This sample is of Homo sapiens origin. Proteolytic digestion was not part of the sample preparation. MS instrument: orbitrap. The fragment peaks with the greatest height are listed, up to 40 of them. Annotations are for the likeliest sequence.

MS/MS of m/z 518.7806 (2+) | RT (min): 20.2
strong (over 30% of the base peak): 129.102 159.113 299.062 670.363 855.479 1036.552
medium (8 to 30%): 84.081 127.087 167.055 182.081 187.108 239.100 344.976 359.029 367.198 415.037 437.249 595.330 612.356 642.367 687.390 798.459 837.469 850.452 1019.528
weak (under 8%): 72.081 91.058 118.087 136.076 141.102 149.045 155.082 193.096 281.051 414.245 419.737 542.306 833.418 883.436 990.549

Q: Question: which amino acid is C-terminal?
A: Tyrosine [Y].

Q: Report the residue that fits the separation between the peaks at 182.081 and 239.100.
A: The separation is 57.019, consistent with glycine (G) at residue mass 57.021.

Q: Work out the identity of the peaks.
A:
182.08: y1 +Y
239.10: y2 +G
367.20: y3 +K
850.45: y8
187.11: b2 +SV
414.25: b4 +AR
542.31: b6 +AG
670.36: b7 +Q
798.46: b8 +K
855.48: b9 +G
833.42: y8-NH3
837.47: b9-H2O
159.11: a2
642.37: a7
1036.55: parent
72.08: imm. V
84.08: imm. K-NH3
136.08: imm. Y

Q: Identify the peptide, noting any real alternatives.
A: SVARAGQKGY [near certain]

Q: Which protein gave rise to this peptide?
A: Large ribosomal subunit protein uL3 (RPL3, P39023), residues 265 to 274.

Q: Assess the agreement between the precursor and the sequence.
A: The theoretical value, m/z 518.7803, yields a relative error of +0.5 ppm.

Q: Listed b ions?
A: b2, b4, b6, b7, b8 and b9.